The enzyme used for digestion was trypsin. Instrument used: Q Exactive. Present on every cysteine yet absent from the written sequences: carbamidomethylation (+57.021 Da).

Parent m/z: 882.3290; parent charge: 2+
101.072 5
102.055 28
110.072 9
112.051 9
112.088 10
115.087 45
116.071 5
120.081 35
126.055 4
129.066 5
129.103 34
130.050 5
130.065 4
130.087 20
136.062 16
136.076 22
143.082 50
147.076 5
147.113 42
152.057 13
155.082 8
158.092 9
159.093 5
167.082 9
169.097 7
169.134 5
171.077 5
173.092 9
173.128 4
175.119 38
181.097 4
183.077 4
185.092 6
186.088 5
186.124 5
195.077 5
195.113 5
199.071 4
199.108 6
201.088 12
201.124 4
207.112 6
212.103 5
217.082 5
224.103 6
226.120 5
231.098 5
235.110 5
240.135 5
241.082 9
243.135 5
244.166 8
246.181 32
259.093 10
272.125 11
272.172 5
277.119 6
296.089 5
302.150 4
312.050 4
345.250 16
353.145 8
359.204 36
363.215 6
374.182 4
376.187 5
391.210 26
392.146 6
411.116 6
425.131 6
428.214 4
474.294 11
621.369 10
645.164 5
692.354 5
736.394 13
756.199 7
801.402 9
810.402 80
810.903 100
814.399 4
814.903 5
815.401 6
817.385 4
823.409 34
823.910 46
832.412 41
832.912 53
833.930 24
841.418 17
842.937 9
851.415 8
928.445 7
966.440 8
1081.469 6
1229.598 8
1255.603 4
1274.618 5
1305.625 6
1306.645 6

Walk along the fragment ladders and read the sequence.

For the precursor at m/z 882.3290 in charge state 2+, the neutral mass is 1762.643 Da.

Take water plus a proton (19.018) as the start and read the y series from the C-terminus:
y1 147.113: +128.095 = K
y2 246.181: +99.068 = V
y3 345.250: +99.069 = V
y4 474.294: +129.044 = E
y5 621.369: +147.075 = F
y6 736.394: +115.025 = D
y7 851.415: +115.021 = D
y8 966.440: +115.025 = D
y9 1081.469: +115.029 = D
Interval from the last y ion to the full peptide (MH+): 682.18 = residues left unassigned

With a proton (1.007) as the starting point, the b ladder from the N-terminus reads:
b2 143.082: +142.075 = maybe A + A
b3 272.125: +129.043 = E

From b 272.125, y 1081.469 and the neutral mass: 411.06 = residues left unassigned

Together the steps give [gap 142.075]E[gap 411.06]DDDDFEVVK, with each open stretch written as its mass.

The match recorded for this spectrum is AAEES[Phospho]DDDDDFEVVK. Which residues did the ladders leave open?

AA accounts for the 142.075 gap (calc. 142.074).
ES[Phospho]D accounts for the 411.06 gap (calc. 411.068).
Whole peptide: calculated 1762.646 Da, measured 1762.643.

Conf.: very high, 99%
Annotated peaks: imm(E) at 102.055 | a2 at 115.087 | imm(F) at 120.081 | y1-H2O at 129.103 | y1-NH3 at 130.087 | b2 at 143.082 | y1 at 147.113 | y2 at 246.181 | b3 at 272.125 | y3 at 345.250 | internal FEV at 376.187 | internal DFE at 392.146 | y4 at 474.294 | y5 at 621.369 | y6 at 736.394 | y7 at 851.415 | y8 at 966.440 | y9 at 1081.469